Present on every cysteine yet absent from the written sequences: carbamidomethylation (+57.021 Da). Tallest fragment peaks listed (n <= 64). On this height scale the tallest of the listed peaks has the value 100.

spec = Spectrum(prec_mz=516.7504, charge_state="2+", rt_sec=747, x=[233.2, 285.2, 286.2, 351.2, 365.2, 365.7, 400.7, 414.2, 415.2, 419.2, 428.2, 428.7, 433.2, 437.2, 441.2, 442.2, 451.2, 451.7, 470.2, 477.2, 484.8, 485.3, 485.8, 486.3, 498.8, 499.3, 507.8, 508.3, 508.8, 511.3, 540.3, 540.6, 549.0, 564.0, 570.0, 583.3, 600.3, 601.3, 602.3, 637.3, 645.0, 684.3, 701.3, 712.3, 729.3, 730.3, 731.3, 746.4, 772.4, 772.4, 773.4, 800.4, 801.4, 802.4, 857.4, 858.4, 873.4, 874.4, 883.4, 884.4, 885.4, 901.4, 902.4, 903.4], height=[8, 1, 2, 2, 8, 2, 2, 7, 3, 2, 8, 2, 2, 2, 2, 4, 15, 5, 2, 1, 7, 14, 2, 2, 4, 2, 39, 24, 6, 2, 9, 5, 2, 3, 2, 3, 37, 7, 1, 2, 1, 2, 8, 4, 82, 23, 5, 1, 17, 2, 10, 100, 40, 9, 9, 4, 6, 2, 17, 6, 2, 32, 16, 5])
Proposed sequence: RQEADEATL
Conf.: 99%
Alternative assignments: none close
Mods: none
Formula: C41H69N13O18
Calculated mass: 1031.4884 Da
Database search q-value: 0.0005
Protein match: Glial fibrillary acidic protein (GFAP, P14136)
Taxon: Homo sapiens
Observed mass: 1031.486 Da
Peak identities: 233.2 [y2] | 365.2 [b6++] | 414.2 [b3] | 451.2 [b8++] | 485.3 [b4] | 507.8 [parent-H2O++] | 583.3 [b5-NH3] | 600.3 [b5] | 701.3 [a6] | 712.3 [b6-NH3] | 729.3 [b6] | 772.4 [a7] | 800.4 [b7] | 801.4 [b7 M+1] | 873.4 [a8] | 883.4 [b8-H2O] | 901.4 [b8] | 902.4 [b8 M+1]

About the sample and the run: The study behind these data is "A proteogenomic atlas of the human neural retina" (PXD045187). Source species: Homo sapiens. Sample details: material: neural retina; clinical group: healthy (no visual impairment). The sample was digested using chymotrypsin. Measurements were performed with timsTOF Pro 2 as the instrument. Fragment tolerance: 0.5 m/z.